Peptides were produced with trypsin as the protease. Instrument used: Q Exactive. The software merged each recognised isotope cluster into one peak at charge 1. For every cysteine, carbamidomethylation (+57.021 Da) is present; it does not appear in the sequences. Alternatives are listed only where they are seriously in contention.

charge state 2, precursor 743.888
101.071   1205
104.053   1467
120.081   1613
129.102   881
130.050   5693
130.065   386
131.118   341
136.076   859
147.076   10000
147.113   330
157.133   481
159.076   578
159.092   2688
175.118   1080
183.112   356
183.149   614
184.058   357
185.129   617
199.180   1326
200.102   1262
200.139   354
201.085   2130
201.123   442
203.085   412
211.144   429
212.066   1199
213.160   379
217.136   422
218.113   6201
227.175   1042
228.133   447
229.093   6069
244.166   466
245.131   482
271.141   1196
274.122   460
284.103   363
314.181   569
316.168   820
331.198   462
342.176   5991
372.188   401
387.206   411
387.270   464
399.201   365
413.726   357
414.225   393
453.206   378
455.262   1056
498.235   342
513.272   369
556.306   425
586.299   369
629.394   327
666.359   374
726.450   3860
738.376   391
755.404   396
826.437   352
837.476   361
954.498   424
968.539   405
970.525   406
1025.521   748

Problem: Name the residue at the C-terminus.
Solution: Glutamine, Q.

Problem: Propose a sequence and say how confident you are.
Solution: NNILTQAAQAMLAQ
Estimated probability: 0.99
Competing matches: none found

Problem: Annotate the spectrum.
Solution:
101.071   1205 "immonium Q"
104.053   1467 "immonium M"
120.081   1613 "n/a"
129.102   881 "n/a"
130.050   5693 "y1-NH3+"
130.065   386 "n/a"
131.118   341 "n/a"
136.076   859 "n/a"
147.076   10000 "y1+"
147.113   330 "n/a"
157.133   481 "int. LA-CO"
159.076   578 "n/a"
159.092   2688 "n/a"
175.118   1080 "n/a"
183.112   356 "n/a"
183.149   614 "n/a"
184.058   357 "n/a"
185.129   617 "int. LA"
199.180   1326 "int. IL-CO"
200.102   1262 "y2-H2O+"
200.139   354 "int. NI-CO"
201.085   2130 "y2-NH3+"
201.123   442 "n/a"
203.085   412 "int. AM"
211.144   429 "n/a"
212.066   1199 "b2-NH3+"
213.160   379 "n/a"
217.136   422 "int. ML-CO"
218.113   6201 "y2+"
227.175   1042 "int. IL"
228.133   447 "int. NI"
229.093   6069 "b2+"
244.166   466 "n/a"
245.131   482 "int. ML"
271.141   1196 "int. QAA"
274.122   460 "n/a"
284.103   363 "n/a"
314.181   569 "a3+"
316.168   820 "int. AML"
331.198   462 "y3+"
342.176   5991 "b3+"
372.188   401 "int. TQAA"
387.206   411 "int. AMLA"
387.270   464 "n/a"
399.201   365 "int. QAAQ"
413.726   357 "n/a"
414.225   393 "n/a"
453.206   378 "n/a"
455.262   1056 "b4+"
498.235   342 "n/a"
513.272   369 "n/a"
556.306   425 "b5+"
586.299   369 "n/a"
629.394   327 "n/a"
666.359   374 "b6-H2O+"
726.450   3860 "n/a"
738.376   391 "b7-NH3+"
755.404   396 "b7+"
826.437   352 "b8+"
837.476   361 "n/a"
954.498   424 "b9+"
968.539   405 "n/a"
970.525   406 "n/a"
1025.521   748 "n/a"